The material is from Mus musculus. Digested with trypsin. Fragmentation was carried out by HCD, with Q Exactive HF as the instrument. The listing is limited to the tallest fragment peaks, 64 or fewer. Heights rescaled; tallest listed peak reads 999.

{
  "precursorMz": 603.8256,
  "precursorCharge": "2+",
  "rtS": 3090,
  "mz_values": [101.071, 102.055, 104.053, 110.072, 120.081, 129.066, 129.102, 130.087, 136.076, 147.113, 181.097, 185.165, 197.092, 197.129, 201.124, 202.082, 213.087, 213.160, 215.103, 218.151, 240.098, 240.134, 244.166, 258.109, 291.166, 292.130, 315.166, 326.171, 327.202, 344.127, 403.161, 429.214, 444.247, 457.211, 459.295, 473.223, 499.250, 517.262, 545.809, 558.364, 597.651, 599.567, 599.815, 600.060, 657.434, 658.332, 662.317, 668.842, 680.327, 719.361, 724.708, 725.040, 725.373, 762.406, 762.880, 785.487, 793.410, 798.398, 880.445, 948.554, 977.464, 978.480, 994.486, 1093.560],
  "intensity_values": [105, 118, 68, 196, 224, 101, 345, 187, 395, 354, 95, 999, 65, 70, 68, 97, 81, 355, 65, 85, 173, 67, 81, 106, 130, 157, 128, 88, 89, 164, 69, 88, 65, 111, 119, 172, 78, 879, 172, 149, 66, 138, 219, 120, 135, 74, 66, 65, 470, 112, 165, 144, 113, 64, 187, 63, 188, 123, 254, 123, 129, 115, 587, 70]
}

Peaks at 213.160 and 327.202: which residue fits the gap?
Gap 114.042: asparagine (N), residue mass 114.043.

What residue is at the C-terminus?
Lysine, i.e. K.

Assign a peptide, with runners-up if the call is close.
LVNSLYPEGSK (0.99)

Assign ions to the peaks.
- 185.165: a2
- 517.262: y5
- 994.486: y9
- 680.327: y6
- 136.076: imm. Y
- 213.160: b2
- 147.113: y1
- 129.102: y1-18
- 880.445: y8
- 793.410: y7
- 130.087: y1-17
- 291.166: y3
- 977.464: y9-17
- 315.166: internal NSL
- 102.055: imm. E
- 202.082: internal NS
- 327.202: b3
- 499.250: y5-18
- 1093.560: y10
- 201.124: internal SL
- 662.317: y6-18

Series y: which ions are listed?
y1, y3, y5, y6, y7, y8, y9 and y10.

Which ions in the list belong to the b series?
b2 and b3.

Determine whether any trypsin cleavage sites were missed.
Missed sites: 0.